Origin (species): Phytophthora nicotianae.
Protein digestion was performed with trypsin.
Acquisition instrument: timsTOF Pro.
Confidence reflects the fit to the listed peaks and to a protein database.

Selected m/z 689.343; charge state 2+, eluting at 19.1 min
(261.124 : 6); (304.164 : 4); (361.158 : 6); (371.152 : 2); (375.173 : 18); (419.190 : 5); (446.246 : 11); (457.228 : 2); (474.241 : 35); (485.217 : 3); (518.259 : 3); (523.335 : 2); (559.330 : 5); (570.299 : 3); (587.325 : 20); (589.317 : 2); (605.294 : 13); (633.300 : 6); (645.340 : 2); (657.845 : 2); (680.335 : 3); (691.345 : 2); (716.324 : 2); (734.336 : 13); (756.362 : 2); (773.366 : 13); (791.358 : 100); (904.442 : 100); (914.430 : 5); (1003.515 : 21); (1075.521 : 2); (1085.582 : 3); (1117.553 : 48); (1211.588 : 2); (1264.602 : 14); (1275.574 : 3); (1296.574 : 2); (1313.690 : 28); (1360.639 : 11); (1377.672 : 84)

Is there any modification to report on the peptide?
Yes, specifically oxidation on M2.

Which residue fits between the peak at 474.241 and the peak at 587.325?
It works out to 113.084, which fits leucine or isoleucine (L/I) (residue mass 113.084).

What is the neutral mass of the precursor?
1376.671 Da, from (m/z − 1.00728) × 2.

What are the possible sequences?
IM(+15.99)NVIGESVDER (confidence 99%)

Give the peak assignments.
304.164: y2 +ER, 419.190: y3 +D, 518.259: y4 +V, 605.294: y5 +S, 734.336: y6 +E, 791.358: y7 +G, 904.442: y8 +I, 1003.515: y9 +V, 1117.553: y10 +N, 1264.602: y11 +M(+15.99), 261.124: b2 +IM(+15.99), 375.173: b3 +N, 474.241: b4 +V, 587.325: b5 +I, 716.324: y6-H2O, 570.299: b5-NH3, 756.362: b7-NH3, 446.246: a4, 559.330: a5, 680.335: precursor-H2O(2+), 1377.672: precursor, 361.158: internal M(+15.99)NV